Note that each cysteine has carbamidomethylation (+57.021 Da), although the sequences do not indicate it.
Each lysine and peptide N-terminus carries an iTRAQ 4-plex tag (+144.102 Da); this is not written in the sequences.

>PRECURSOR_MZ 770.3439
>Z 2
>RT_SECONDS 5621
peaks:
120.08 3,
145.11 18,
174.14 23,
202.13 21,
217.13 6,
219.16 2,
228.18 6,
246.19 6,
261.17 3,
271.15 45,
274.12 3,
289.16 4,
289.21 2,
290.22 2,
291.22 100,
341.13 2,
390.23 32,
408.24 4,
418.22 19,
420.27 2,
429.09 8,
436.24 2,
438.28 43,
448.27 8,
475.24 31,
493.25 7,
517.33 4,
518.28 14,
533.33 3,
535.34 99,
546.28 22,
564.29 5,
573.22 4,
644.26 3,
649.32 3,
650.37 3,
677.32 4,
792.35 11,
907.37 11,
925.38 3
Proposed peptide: GS[Phospho]FGAMDDPFK
Assignment confidence: 99%
Also possible: none found
Mods: phosphorylation on S2 | Calculated mass: 1538.6720 Da | Precursor mass error: +0.8 ppm | Share of listed intensity explained: 79% | Source protein: Epidermal growth factor receptor substrate 15-like 1 (EPS15L1, Q9UBC2) | Residues: 592-602 | Protein's organism: Homo sapiens | Measured neutral mass: 1538.673 Da | Order taken from the database: S2-G4, M6-D7
Peak labels: 120.08 is imm F, 145.11 is whole tag, 174.14 is a1, 202.13 is b1, 271.15 is b2-H3PO4, 291.22 is y1, 341.13 is a2, 418.22 is b3-H3PO4, 420.27 is y2-H2O, 438.28 is y2, 475.24 is b4-H3PO4, 517.33 is y3-H2O, 535.34 is y3, 546.28 is b5-H3PO4, 573.22 is b4, 644.26 is b5, 650.37 is y4, 677.32 is b6-H3PO4, 792.35 is b7-H3PO4, 907.37 is b8-H3PO4

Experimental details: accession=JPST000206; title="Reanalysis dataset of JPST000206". The sample material stems from Homo sapiens. Recorded for this sample: strain: HCT116; material: cells; extract: IMAC phosphopeptide enrichment; itraq mix: metastatic clone (116, 117) and non-metastatic parent clone (114, 115). Proteolysis: trypsin. Instrument | LTQ Orbitrap Velos.